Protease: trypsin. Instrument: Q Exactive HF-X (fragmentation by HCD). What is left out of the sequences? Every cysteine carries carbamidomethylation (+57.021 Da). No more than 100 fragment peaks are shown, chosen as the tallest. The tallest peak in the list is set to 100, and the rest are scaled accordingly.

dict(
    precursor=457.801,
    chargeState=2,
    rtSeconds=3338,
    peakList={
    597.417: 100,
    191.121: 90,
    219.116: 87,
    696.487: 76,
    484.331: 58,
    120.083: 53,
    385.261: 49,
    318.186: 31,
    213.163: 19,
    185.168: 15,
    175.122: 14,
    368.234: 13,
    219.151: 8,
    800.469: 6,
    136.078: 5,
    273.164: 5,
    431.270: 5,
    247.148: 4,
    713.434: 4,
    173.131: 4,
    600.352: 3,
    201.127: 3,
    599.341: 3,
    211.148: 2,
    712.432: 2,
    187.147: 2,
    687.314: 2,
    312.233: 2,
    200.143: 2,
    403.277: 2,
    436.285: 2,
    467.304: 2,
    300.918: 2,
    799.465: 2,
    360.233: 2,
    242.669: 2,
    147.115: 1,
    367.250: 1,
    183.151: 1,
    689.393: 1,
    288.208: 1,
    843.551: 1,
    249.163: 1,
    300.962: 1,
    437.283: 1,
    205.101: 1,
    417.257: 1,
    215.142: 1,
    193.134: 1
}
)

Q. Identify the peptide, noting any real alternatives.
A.
  AFVLVPLR: 0.99

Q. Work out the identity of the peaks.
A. imm F at 120.08; y1 at 175.12; internal PL-CO at 183.15; internal VL-CO at 185.17; a2 at 191.12; internal PL at 211.15; internal VL at 213.16; b2 at 219.12; internal FV-CO at 219.15; y4++ at 242.67; internal FV at 247.15; y2 at 288.21; internal VLV at 312.23; b3 at 318.19; internal FVL at 360.23; y3-H2O at 367.25; y3-NH3 at 368.23; y3 at 385.26; a4 at 403.28; b4 at 431.27; y4-NH3 at 467.30; y4 at 484.33; y5 at 597.42; y6 at 696.49; y7 at 843.55

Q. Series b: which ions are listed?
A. b2, b3 and b4.

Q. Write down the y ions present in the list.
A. y1, y2, y3, y4, y5, y6 and y7.

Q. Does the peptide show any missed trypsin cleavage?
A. Zero missed sites.